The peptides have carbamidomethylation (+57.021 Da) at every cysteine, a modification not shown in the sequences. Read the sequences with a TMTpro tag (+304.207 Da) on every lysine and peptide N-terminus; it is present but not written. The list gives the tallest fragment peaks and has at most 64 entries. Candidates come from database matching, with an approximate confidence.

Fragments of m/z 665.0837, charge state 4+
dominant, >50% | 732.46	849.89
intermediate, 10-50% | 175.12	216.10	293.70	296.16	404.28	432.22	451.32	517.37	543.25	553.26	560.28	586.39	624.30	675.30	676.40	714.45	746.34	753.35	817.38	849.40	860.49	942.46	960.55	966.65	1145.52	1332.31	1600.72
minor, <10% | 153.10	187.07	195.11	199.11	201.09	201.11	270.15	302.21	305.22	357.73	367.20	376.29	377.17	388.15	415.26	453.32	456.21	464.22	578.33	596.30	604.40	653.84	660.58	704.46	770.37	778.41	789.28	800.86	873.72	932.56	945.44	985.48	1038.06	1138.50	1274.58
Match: VLSQPMPPTAGEAEQAADQQER
Est. probability: 99%
Close rivals: n/a
PTMs: only the fixed ones | Precursor error: -1.1 ppm | Bond coverage: 15 of 21 | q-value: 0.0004 | Protein's organism: Homo sapiens | Observed mass: 2656.306 Da
Identified fragments:
175.12: y1
187.07: internal GE
195.11: internal PP
199.11: internal PT
201.09: internal EA
216.10: internal SQ
270.15: internal PTA
296.16: internal PPT
305.22: intact tag
367.20: internal PPTA
376.29: a1
404.28: b1
432.22: y3
456.21: internal PTAGE
464.22: y8-H2O 2+
517.37: b2
543.25: y4-NH3
553.26: internal PPTAGE
560.28: y4
586.39: b3-H2O
604.40: b3
660.58: p-H2O 4+
675.30: y5
704.46: a4
714.45: b4-H2O
732.46: b4
746.34: y6
800.86: y15 2+
817.38: y7
849.40: y16 2+
932.56: a6
945.44: y8
960.55: b6
1145.52: y10
1274.58: y11
1600.72: y15

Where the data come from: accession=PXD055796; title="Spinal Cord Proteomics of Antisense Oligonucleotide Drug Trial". Sample source (organism): Homo sapiens. The sample: run type: fraction series; material: spinal cord tissue; extract: high-pH reversed-phase peptide fraction; fraction: 60. The proteins were cleaved with trypsin. MS instrument: Orbitrap Astral | fragmentation: HCD.